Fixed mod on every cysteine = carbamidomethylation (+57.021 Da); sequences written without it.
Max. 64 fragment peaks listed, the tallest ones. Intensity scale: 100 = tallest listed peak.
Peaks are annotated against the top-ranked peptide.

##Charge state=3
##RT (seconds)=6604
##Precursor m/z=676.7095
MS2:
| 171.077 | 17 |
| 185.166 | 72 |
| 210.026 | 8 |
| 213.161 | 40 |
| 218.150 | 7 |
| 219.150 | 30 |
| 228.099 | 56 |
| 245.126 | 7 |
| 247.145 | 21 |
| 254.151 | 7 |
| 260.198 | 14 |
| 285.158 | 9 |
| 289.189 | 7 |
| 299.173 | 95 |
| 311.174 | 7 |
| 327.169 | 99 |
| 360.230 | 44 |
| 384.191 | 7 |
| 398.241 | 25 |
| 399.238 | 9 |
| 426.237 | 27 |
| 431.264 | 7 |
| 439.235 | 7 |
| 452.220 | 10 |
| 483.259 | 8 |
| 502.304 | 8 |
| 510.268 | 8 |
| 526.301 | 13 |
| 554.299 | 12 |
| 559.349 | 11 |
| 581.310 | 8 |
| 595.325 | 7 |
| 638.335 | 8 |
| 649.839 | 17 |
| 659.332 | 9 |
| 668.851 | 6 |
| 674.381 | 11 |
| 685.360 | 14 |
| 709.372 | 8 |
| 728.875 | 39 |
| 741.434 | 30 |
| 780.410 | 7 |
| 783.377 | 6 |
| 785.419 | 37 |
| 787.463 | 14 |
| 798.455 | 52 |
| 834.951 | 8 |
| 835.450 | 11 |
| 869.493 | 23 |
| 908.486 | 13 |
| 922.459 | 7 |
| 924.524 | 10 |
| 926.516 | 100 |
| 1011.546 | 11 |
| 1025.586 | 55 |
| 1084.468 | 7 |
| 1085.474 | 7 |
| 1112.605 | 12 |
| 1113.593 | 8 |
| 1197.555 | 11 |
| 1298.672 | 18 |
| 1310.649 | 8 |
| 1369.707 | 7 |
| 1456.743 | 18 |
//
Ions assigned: 185.166 -> a2, 213.161 -> b2, 260.198 -> y2, 360.230 -> b3, 439.235 -> internal TSHL, 559.349 -> y5, 649.839 -> y12(2+), 674.381 -> y6, 685.360 -> y13(2+), 728.875 -> y14(2+), 785.419 -> y15(2+), 787.463 -> y7, 834.951 -> y16(2+), 835.450 -> y16(2+) M+1, 908.486 -> y17(2+), 924.524 -> y8, 1112.605 -> y10, 1298.672 -> y12, 1369.707 -> y13, 1456.743 -> y14
Match: VIFVISAGETSHLDGEILK (confidence 0.99)
Elemental formula: C92H150N22O29 | Precursor error: +6.3 ppm | From protein: Collagen alpha-6(VI) chain (COL6A6, A6NMZ7) | Residues: 2084-2102 | Protein's organism: Homo sapiens | Observed mass: 2027.107 Da | Order taken from the database: V1-I2, G8-E9, T10-S11, G15-I17, L18-K19

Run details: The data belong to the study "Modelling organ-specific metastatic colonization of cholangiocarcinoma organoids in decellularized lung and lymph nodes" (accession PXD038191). The sample was sourced from Homo sapiens. Sample conditions: material: decellularized lung tissue. Proteolysis was carried out with trypsin. The peptide ions were fragmented by HCD; the mass spectrometer was Orbitrap Fusion Lumos.